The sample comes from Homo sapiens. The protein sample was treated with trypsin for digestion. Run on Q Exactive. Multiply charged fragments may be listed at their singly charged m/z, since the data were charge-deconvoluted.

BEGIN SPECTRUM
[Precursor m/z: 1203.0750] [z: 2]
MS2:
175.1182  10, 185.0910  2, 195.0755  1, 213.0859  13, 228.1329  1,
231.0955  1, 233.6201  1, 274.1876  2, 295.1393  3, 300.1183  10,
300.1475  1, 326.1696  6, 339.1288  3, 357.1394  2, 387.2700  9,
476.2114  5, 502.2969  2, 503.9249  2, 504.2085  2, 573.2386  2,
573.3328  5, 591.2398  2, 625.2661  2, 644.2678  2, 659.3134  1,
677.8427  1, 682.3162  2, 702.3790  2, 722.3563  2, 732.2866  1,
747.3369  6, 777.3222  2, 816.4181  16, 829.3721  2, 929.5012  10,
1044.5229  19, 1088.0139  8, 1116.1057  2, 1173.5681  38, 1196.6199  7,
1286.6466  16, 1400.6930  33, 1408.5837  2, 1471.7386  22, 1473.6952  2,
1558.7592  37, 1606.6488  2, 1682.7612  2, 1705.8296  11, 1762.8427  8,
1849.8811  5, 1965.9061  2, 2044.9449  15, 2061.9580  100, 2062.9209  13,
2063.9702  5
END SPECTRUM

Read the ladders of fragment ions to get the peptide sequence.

From precursor m/z 1203.0750 and charge 2+, the neutral mass comes to 2404.135 Da.

y series read C-terminus first; origin at water plus a proton (19.018):
y1 175.1182: +156.1004 = R
y2 274.1876: +99.0694 = V
y3 387.2700: +113.0824 = L/I
y4 502.2969: +115.0269 = D
y5 573.3328: +71.0359 = A
y6 702.3790: +129.0462 = E
y7 816.4181: +114.0391 = N
y8 929.5012: +113.0831 = L/I
y9 1044.5229: +115.0217 = D
y10 1173.5681: +129.0452 = E
y11 1286.6466: +113.0785 = L/I
y12 1400.6930: +114.0464 = N
y13 1471.7386: +71.0456 = A
y14 1558.7592: +87.0206 = S
y15 1705.8296: +147.0704 = F
y16 1762.8427: +57.0131 = G
y17 1849.8811: +87.0384 = S
y19 2061.9580: +212.0769 = tentatively D + P, order unknown
Last y ion to whole peptide (MH+): 343.18 = a gap of unknown composition

What the steps support is {343.18}{212.0769}SGFSANLEDLNEADLVR; they leave the rest open. Each L may be isoleucine.

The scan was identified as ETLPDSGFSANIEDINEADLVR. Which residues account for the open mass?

343.18 Da is ETL, whose residues add up to 343.174.
212.0769 Da is PD, whose residues add up to 212.080.
The whole peptide comes to 2404.139 Da, against 2404.135 measured.

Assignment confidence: 0.99
Annotated peaks: 175.1182 = y1 | 213.0859 = b2-H2O | 228.1329 = internal NI | 231.0955 = b2 | 274.1876 = y2 | 300.1183 = internal PDS | 326.1696 = b3-H2O | 357.1394 = internal PDSG | 387.2700 = y3 | 502.2969 = y4 | 504.2085 = internal PDSGF | 573.3328 = y5 | 591.2398 = internal PDSGFS | 702.3790 = y6 | 816.4181 = y7 | 829.3721 = b8-H2O | 929.5012 = y8 | 1044.5229 = y9 | 1088.0139 = y20++ | 1173.5681 = y10 | 1286.6466 = y11 | 1400.6930 = y12 | 1471.7386 = y13 | 1558.7592 = y14 | 1705.8296 = y15 | 1762.8427 = y16 | 1849.8811 = y17 | 2044.9449 = y19-NH3 | 2061.9580 = y19